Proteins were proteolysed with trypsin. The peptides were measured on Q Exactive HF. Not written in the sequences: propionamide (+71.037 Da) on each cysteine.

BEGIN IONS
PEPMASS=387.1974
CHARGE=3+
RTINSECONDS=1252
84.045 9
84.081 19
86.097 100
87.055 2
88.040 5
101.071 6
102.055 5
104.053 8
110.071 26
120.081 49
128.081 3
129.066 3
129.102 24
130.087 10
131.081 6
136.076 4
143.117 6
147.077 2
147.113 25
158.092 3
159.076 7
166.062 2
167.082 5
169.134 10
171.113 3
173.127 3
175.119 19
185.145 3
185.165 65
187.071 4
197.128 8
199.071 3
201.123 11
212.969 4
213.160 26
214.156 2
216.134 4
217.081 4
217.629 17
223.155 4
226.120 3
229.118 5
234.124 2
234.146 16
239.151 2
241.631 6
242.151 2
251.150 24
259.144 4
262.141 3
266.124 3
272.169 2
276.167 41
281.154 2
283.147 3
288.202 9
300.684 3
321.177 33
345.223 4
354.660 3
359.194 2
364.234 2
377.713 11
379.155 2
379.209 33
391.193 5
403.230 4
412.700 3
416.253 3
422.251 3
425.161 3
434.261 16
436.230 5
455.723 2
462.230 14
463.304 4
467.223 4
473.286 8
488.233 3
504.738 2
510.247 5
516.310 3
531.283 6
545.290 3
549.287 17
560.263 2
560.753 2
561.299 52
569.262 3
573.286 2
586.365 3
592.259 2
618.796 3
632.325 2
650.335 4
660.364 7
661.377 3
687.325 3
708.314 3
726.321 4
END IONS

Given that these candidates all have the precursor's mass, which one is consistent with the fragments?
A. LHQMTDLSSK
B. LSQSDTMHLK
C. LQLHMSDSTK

It's A: LHQMTDLSSK. Ion types: b and y; matched: 11 for A, 2 for B and 2 for C.

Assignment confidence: 99%
Fragment ions:
ion	m/z
imm(Q-NH3)	84.045
imm(K-NH3)	84.081
imm(L/I)	86.097
imm(D)	88.040
imm(Q)	101.071
imm(M)	104.053
imm(H)	110.071
y1-H2O	129.102
y1-NH3	130.087
y1	147.113
y2-H2O	216.134
a2	223.155
y2	234.146
b2	251.150
y3	321.177
b6-H2O++	354.660
b3	379.209
y7++	391.193
y4-H2O	416.253
y4	434.261
b4	510.247
y5	549.287
y6-H2O	632.325
y6	650.335
b6-H2O	708.314
b6	726.321